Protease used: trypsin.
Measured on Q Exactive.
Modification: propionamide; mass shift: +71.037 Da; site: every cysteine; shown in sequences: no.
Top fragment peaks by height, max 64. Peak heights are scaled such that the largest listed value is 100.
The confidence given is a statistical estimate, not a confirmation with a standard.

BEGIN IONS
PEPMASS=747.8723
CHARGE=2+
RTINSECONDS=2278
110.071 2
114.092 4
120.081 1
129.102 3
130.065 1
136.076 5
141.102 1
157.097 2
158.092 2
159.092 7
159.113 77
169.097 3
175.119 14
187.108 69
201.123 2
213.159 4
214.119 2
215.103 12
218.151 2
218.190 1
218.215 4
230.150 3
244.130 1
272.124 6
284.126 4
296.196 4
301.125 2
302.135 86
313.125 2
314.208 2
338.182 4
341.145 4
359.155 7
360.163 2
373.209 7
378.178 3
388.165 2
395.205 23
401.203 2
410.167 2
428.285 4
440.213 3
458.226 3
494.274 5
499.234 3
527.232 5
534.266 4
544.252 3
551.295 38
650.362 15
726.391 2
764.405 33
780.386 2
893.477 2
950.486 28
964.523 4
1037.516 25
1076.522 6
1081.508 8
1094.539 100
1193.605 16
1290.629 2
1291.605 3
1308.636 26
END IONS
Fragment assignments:
internal VG-CO 129.102
imm(Y) 136.076
internal VG 157.097
y1-NH3 158.092
imm(W) 159.092
a2 159.113
b2-H2O 169.097
y1 175.119
b2 187.108
internal NV 214.119
internal VD 215.103
internal VGS 244.130
internal DVG 272.124
b3-H2O 284.126
b3 302.135
y2 338.182
internal DVGS 359.155
a4 373.209
y3-NH3 378.178
internal SWN 388.165
y3 395.205
b4 401.203
b5-H2O 440.213
b5 458.226
y4 494.274
y5-NH3 534.266
y5 551.295
y6 650.362
y7 764.405
y8 950.486
y9 1037.516
y10-H2O 1076.522
y10 1094.539
y11 1193.605
y12-H2O 1290.629
y12-NH3 1291.605
y12 1308.636
Interpretation: SVDVGSWNVGVGYR
Assignment confidence: near certain, 99%
Theoretical neutral mass: 1493.7263 Da; Mass error: +2.5 ppm; Explained intensity: 89%; Measured neutral mass: 1493.730 Da